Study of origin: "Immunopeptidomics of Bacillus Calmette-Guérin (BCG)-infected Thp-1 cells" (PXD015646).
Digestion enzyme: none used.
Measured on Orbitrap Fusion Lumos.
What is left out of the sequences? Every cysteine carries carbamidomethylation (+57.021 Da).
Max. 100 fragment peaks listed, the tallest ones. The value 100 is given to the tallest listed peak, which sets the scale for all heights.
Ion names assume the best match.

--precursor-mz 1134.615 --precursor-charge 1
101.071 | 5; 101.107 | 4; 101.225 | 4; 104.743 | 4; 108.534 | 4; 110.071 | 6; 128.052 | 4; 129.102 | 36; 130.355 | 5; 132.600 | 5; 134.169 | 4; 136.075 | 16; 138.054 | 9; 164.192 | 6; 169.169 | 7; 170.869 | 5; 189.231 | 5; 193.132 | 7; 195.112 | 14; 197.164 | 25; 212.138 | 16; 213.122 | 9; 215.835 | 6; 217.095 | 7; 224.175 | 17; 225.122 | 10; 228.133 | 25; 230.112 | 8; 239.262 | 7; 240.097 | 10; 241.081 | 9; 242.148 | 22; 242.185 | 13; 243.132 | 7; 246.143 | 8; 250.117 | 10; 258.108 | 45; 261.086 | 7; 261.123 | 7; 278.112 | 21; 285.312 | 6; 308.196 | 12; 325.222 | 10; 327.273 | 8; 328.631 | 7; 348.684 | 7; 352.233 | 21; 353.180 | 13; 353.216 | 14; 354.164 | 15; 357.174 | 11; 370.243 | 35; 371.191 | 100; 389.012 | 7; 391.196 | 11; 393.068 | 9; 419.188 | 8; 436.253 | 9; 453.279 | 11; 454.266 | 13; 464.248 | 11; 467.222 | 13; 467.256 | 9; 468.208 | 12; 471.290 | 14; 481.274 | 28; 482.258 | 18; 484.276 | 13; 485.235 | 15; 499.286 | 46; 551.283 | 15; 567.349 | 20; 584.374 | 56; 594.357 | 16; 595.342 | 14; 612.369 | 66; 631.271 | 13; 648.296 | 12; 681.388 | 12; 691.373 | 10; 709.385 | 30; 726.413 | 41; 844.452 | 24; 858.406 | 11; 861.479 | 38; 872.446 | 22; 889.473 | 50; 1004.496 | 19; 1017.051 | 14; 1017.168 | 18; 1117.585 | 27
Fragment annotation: 101.071 -> immonium Q; 101.107 -> a1; 136.075 -> immonium Y; 228.133 -> y2-H2O; 242.185 -> b2; 246.143 -> y2; 353.180 -> internal LQE-H2O; 357.174 -> internal ELN; 370.243 -> b3; 371.191 -> internal LQE; 391.196 -> y3-H2O; 471.290 -> a4; 481.274 -> b4-H2O; 482.258 -> b4-NH3; 484.276 -> internal LQEL; 485.235 -> internal QELN; 499.286 -> b4; 584.374 -> a5; 594.357 -> b5-H2O; 595.342 -> b5-NH3; 612.369 -> b5; 709.385 -> b6-NH3; 726.413 -> b6; 861.479 -> a7; 872.446 -> b7-NH3; 889.473 -> b7; 1117.585 -> precursor-NH3
Candidate peptides:
* KLQELNYNL [99%]
Calculated mass: 1133.6081 Da | Share of listed intensity explained: 50% | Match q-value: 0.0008 | Measured neutral mass: 1133.608 Da | Residues whose order the peaks leave open: K1-L2, N8-L9